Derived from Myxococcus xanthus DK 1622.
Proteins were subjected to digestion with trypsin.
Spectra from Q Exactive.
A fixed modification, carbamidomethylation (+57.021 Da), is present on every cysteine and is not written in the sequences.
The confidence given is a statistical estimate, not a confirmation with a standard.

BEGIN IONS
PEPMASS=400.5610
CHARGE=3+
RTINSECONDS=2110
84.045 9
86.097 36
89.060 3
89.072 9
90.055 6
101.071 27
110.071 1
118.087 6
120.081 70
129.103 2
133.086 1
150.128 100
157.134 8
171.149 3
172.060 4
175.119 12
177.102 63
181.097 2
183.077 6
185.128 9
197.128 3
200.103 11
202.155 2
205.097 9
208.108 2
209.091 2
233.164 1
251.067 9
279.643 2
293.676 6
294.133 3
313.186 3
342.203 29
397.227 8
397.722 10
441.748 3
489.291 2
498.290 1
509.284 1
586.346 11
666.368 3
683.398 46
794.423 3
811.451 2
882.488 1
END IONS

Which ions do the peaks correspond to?
175.119 y1 | 489.291 y3 | 586.346 y4 | 293.676 y4^2 | 683.398 y5 | 342.203 y5^2 | 811.451 y6 | 882.488 y7 | 441.748 y7^2 | 498.290 y8^2 | 205.097 b2 | 666.368 y5-17 | 794.423 y6-17 | 397.722 y6-17^2 | 177.102 a2 | 157.134 internal LA-28 | 185.128 internal LA | 200.103 internal AQ | 313.186 internal LAQ | 509.284 internal PPWK | 84.045 immonium Q-17 | 86.097 immonium L/I | 101.071 immonium Q | 120.081 immonium F

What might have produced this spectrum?
GFLAQPPWKR
Reliability: 0.99

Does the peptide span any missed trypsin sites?
Total missed: 1 (after K9).

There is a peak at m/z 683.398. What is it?
Assignment for m/z 683.398: y5, i.e. the last 5 residues (PPWKR), charge 1+.

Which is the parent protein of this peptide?
Peptidase, M50A (S2P protease) subfamily (MXAN_2557, Q1D997), residues 97 to 106.

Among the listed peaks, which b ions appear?
b2.